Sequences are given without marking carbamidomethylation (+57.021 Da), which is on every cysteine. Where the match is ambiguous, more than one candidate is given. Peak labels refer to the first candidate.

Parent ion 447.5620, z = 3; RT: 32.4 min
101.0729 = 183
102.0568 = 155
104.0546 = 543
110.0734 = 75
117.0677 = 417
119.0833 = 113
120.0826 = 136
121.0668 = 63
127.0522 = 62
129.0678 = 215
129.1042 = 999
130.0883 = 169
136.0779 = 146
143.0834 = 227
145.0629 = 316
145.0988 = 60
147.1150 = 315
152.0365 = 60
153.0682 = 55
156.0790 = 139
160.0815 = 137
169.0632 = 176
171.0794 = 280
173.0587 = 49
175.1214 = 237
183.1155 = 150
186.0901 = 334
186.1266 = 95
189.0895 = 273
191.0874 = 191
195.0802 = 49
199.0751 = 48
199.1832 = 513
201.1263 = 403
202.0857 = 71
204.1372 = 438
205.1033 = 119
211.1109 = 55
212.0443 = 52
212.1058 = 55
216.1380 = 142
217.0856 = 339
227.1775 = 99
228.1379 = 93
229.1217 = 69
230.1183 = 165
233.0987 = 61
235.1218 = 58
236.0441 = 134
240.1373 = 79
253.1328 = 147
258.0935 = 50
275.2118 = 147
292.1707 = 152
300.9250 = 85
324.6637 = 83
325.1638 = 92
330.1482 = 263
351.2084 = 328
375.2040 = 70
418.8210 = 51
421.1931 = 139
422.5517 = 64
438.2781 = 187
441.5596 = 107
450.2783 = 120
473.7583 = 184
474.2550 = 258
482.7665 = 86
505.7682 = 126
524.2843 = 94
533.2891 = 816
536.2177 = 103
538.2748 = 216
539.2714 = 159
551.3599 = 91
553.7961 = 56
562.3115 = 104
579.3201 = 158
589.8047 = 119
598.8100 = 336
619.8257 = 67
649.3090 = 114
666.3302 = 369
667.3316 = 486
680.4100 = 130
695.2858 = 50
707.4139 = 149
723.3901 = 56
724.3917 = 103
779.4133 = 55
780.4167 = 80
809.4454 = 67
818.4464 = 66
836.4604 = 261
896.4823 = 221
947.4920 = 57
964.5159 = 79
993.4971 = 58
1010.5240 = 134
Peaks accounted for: y1 +K at 147.1150, y2 +G at 204.1372, y3 +F at 351.2084, y4 +V at 450.2783, y5 +E at 579.3201, y6 +K at 707.4139, y7 +E at 836.4604, y8 +Q at 964.5159, y8(2+) at 482.7665, y9(2+) +T at 533.2891, y10(2+) +M at 598.8100, b2 +GS at 145.0629, y1-H2O at 129.1042, y1-NH3 at 130.0883, y2-H2O at 186.1266, y7-H2O at 818.4464, y8-NH3 at 947.4920, y8-H2O(2+) at 473.7583, y8-NH3(2+) at 474.2550, y9-H2O(2+) at 524.2843, y10-H2O(2+) at 589.8047, b2-H2O at 127.0522, b3-H2O at 258.0935, a2 at 117.0677, precursor-H2O(3+) at 441.5596, imm. Q at 101.0729, imm. E at 102.0568, imm. M at 104.0546, imm. F at 120.0826
Rank 1: GSMTQEKEVFGK
ID confidence: 99%
Molecular formula: C57H93N15O20S
Precursor mass error: +14.9 ppm
Share of listed intensity explained: 42%
Measured neutral mass: 1339.664 Da
Another precursor seems to contribute: TDLNSEEIYKK, charge 3, m/z 447.24; its peaks: b2 at 217.0856, y2 at 275.2118, y3 at 438.2781, y4 at 551.3599, y5 at 680.4100, y7 at 896.4823, y8 at 1010.5240

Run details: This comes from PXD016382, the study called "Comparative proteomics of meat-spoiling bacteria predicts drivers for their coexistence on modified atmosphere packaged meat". Sample conditions: material: bacterial cells; medium: meat simulation medium; time: exponential growth phase. Proteins were subjected to digestion with trypsin. MS/MS on Q Exactive HF-X, fragmentation by HCD.